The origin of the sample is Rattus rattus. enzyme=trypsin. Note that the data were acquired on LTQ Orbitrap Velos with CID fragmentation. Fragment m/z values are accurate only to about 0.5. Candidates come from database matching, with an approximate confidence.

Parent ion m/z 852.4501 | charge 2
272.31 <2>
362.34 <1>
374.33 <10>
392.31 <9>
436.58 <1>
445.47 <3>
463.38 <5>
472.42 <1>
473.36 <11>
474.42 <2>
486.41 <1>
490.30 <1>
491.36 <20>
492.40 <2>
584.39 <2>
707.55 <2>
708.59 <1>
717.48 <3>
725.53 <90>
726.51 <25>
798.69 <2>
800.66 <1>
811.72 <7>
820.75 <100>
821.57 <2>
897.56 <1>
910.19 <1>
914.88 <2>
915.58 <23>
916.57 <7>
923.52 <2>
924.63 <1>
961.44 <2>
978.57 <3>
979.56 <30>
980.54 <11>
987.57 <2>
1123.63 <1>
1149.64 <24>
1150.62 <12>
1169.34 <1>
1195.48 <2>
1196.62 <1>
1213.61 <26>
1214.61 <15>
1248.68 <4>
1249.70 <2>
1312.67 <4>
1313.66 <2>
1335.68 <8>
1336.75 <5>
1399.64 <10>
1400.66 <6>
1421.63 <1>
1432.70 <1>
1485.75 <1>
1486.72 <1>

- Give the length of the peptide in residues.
  The peptide is 13 residues long.

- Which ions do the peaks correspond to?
  y7 at 725.53; y11 at 1213.61; y12 +V at 1312.67; b1 +(itraq8)-S at 392.31; b2 +V at 491.36; b4 +PE at 717.48; b6 +M(ox)D at 979.56; y7-H2O at 707.55; b2-H2O at 473.36; a2 at 463.38; b2-H2O M+1 at 474.42; b2 M+1 at 492.40; y7-H2O M+1 at 708.59; y7 M+1 at 726.51; b6 M+1 at 980.54; y11 M+1 at 1214.61; y12 M+1 at 1313.66

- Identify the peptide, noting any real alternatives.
  (itraq8)-SVPEM(ox)DPAATIPR - 0.99

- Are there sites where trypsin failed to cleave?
  No site was missed.

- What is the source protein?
  Target of myb1 like 2 membrane trafficking protein (Tom1l2, A0A8I5ZP70, Rattus norvegicus), residues 168 to 180 (not unique: other genes encoding it, 1).